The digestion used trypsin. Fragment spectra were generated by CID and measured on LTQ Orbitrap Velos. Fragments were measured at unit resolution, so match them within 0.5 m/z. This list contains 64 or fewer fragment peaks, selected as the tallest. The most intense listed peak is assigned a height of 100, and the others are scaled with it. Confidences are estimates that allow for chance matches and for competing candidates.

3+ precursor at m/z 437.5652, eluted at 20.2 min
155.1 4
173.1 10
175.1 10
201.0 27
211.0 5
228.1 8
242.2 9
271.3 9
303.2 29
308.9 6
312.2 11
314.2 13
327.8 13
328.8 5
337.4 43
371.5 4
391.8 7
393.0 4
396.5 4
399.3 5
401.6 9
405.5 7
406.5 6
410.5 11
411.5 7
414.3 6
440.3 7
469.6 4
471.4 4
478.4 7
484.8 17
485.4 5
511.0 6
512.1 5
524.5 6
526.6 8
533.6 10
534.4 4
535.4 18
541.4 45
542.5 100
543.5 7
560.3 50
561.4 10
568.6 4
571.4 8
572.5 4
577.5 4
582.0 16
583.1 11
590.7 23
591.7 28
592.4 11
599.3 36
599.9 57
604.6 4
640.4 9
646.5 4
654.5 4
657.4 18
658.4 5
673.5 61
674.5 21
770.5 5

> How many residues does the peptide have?
13 amino acid residues.

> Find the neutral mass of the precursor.
Take the m/z, subtract 1.00728, multiply what remains by 3, and you get 1309.674 Da.

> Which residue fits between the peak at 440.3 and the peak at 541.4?
Gap of 101.1 observed, consistent with residue mass 101.0 for threonine (T).

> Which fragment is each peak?
175.1	y1 +R
303.2	y3 +AG
440.3	y4 +H
541.4	y5 +T
271.3	y5²⁺
654.5	y6 +I
327.8	y6²⁺
599.3	y12²⁺
399.3	b4
657.4	b7 +NSG
770.5	b8 +I
658.4	b7 M+1

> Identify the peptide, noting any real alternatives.
LDGINSGITHAGR 0.99

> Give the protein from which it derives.
Suprabasin (SBSN, Q6UWP8), residues 51 to 63.

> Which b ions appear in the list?
b4, b7 and b8.

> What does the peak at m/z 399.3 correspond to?
The ion b4 accounts for m/z 399.3: the first 4 residues (LDGI), charge 1+.